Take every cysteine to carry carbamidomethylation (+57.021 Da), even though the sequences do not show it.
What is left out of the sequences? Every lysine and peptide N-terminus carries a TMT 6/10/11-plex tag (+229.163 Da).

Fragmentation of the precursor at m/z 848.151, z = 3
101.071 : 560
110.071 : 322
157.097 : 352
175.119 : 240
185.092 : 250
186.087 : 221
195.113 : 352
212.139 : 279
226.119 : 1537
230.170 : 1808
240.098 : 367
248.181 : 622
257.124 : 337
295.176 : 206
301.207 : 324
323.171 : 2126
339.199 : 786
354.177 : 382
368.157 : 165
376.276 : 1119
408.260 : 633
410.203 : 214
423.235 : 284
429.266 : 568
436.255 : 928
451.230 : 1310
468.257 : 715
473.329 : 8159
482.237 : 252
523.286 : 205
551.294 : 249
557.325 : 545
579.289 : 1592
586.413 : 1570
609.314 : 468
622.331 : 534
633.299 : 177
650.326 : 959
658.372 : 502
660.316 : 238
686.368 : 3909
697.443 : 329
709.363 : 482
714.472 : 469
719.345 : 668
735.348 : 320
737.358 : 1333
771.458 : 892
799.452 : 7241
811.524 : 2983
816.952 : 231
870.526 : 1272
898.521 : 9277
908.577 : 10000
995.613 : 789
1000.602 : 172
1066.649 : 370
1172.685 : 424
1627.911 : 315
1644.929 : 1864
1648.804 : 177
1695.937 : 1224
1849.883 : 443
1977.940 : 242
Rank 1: AQQELVPPQQQASPPQLPK
How sure: confident, 99%
Lower-ranked matches: none
Modifications: only the fixed ones | Explained intensity: 84% | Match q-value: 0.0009 | Taxon: Homo sapiens | Measured neutral mass: 2541.431 Da
Matched peaks: {"y1": 376.276, "y2": 473.329, "y3": 586.413, "y4": 714.472, "y5": 811.524, "y6": 908.577, "y7": 995.613, "y8": 1066.649, "y13": 1644.929, "b1": 301.207, "b2": 429.266, "b3": 557.325, "b4": 686.368, "b5": 799.452, "b6": 898.521, "y4-NH3": 697.443, "y13-NH3": 1627.911, "a4": 658.372, "a5": 771.458, "a6": 870.526, "internal SP-CO": 157.097, "internal SP": 185.092, "internal PP": 195.113, "internal PQ": 226.119, "internal QQ": 257.124, "internal PPQ": 323.171, "internal PQQ": 354.177, "internal SPPQ": 410.203, "internal PPQL": 436.255, "internal PPQQ": 451.230, "internal PQQQ": 482.237, "internal PPQQQ": 579.289, "internal PPQQQA": 650.326, "immonium Q": 101.071, "tag ion": 230.170}

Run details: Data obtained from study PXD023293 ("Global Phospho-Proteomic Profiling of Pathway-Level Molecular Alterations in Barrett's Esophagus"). The analysed material came from Homo sapiens. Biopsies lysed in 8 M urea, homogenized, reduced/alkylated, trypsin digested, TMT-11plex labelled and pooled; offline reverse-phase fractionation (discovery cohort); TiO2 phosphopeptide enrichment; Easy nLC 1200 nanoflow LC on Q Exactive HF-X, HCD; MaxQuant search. Protease: trypsin. Instrument for these spectra: Q Exactive HF-X. The software merged each recognised isotope cluster into one peak at charge 1.